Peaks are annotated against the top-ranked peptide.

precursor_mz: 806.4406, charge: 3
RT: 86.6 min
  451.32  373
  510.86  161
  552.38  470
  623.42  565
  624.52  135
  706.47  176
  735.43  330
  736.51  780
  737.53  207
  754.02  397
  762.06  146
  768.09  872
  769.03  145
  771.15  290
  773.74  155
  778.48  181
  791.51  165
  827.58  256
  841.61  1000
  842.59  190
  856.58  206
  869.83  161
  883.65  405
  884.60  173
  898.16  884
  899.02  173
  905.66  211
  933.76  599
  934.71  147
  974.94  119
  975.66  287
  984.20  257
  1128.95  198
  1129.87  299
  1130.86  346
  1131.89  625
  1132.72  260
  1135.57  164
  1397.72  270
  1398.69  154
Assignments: 451.32 y1 +K(+304.21); 552.38 y2 +T; 623.42 y3 +A; 736.51 y4 +L; 883.65 y5 +F; 510.86 y6 2+ +H; 706.47 y9 2+ +EFD; 791.51 b4; 1397.72 b9; 768.09 b10 2+ +H; 841.61 b11 2+ +F; 898.16 b12 2+ +L; 933.76 b13 2+ +A; 984.20 b14 2+ +T; 974.94 b14-H2O 2+; 1135.57 b7 or y7; 624.52 y3 13C; 737.53 y4 13C; 884.60 y5 13C; 1398.69 b9 13C
Proposed sequence: (+304.21)-LMLESQEFDHFLATK(+304.21)
Match confidence: very strong
Runners-up: none
Mods: a TMTpro tag on the N-terminus and a TMTpro tag on K15; Formula: C98[13C]14H175N21[15N]4O31S; Calculated monoisotopic mass: 2416.2958 Da; Explained intensity: 61%; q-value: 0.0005; Species: Homo sapiens; Order not fixed by the main ion series: L1-E4, S5-Q6, E7-D9

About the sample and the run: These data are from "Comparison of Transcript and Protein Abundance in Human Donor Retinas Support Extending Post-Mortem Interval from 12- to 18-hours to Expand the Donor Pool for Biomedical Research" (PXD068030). Sample origin: Homo sapiens. Experimental condition: material: retina (macular punch inferior to fovea); mixed in multiplex: post-mortem interval 12 h and 18 h, 7 donors; fraction: high pH fraction 30% acetonitrile. Proteins were subjected to digestion with trypsin. Acquired on Orbitrap Eclipse with CID. Fragments were measured at unit resolution, so match them within 0.5 m/z.